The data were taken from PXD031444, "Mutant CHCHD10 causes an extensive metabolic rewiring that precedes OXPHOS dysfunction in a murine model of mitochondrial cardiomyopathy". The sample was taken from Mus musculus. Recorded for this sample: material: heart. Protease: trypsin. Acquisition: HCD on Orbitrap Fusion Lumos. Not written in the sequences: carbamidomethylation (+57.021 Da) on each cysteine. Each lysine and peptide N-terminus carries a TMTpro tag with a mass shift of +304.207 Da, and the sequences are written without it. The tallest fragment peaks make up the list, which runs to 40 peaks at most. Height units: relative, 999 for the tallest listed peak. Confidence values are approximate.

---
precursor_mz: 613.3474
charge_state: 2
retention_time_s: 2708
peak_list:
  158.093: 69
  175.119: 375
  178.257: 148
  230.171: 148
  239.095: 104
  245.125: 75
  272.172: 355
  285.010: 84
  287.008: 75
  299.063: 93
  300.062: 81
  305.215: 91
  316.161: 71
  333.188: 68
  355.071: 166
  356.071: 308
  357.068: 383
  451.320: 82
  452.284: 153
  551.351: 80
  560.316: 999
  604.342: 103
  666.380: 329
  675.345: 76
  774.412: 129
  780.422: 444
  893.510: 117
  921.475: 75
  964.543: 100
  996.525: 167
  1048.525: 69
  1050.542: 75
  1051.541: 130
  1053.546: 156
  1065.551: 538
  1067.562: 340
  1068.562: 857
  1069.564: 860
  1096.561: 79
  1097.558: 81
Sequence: FVDNIASR
P(correct): 99%
Molecular formula: C48[13C]7H89N13[15N]2O16; Precursor mass error: +1.2 ppm; Matched intensity: 38%; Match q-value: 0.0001; Protein's organism: Mus musculus
Explained peaks: 175.119 -> y1+; 333.188 -> y3+; 560.316 -> y5+; 675.345 -> y6+; 774.412 -> y7+; 452.284 -> b1+; 551.351 -> b2+; 666.380 -> b3+; 780.422 -> b4+; 893.510 -> b5+; 964.543 -> b6+; 158.093 -> y1-NH3+; 245.125 -> y2-NH3+; 316.161 -> y3-NH3+; 604.342 -> p-H2O++; 305.215 -> cleaved tag